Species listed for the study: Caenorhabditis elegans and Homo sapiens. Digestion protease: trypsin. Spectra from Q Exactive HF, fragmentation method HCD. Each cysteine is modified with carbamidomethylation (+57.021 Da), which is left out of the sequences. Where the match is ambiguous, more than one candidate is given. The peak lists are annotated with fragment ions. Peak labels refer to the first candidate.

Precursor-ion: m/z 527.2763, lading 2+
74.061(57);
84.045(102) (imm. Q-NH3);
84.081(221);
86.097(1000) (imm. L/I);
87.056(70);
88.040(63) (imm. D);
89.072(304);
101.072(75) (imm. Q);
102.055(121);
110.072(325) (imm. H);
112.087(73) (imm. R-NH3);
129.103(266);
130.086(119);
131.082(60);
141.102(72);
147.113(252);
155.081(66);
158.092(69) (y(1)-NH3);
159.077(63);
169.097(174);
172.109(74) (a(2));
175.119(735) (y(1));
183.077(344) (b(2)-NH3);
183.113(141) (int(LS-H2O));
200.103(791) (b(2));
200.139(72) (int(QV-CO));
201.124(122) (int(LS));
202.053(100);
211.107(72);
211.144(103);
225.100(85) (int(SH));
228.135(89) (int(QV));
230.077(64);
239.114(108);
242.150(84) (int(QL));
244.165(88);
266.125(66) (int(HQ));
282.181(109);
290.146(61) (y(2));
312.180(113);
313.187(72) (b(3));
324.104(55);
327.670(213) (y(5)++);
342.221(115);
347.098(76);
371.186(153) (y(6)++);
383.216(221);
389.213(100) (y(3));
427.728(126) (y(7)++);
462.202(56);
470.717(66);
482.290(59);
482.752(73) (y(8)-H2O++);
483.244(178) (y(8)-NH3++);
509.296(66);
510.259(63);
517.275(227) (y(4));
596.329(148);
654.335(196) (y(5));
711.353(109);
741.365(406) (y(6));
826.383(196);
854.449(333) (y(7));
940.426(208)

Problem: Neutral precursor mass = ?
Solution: By the relation M = (m/z − 1.00728) × 2, M is 1052.538 Da.

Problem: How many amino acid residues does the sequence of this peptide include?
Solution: 9 residues long.

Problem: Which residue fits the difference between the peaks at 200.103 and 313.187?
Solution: Peak-to-peak difference 113.084; matches leucine or isoleucine (L/I), residue mass 113.084.

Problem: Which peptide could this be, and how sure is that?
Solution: AQLSHQVDR
Probability: 99%

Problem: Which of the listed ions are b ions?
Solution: b2 and b3.

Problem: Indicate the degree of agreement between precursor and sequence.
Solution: That is an error of +1.7 ppm, since the calculated m/z is 527.2754.